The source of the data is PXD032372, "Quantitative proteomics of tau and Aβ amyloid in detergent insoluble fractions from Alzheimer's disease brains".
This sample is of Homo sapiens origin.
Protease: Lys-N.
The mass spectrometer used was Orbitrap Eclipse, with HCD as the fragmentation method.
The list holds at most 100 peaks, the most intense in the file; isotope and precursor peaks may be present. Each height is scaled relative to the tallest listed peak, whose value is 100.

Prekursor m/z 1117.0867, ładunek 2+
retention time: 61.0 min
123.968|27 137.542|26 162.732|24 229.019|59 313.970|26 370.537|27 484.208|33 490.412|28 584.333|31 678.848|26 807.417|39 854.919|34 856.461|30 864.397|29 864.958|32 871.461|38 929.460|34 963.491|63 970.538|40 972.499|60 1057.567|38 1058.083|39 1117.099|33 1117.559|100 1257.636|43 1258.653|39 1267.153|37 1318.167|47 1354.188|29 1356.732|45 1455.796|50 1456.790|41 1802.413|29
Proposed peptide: KTKEQANAVSEAVVSSVNTVAT
Match confidence: 90%
Mods: none
Molecular formula: C93H161N27O36
Precursor error: -0.4 ppm
Bond coverage: 8 of 21
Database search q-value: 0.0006
Residues the ladder does not order: K1-A8, E11-A12, S15-V17, N18-T19, V20-T22
Peak annotations:
m/z 871.461: b8
m/z 970.538: b9
m/z 1057.567: b10
m/z 1257.636: b12
m/z 1356.732: b13
m/z 678.848: b13 2+
m/z 1455.796: b14
m/z 864.958: b17 2+
m/z 972.499: b19 2+
m/z 856.461: b17-NH3 2+
m/z 963.491: b19-H2O 2+
m/z 1456.790: b14 isotope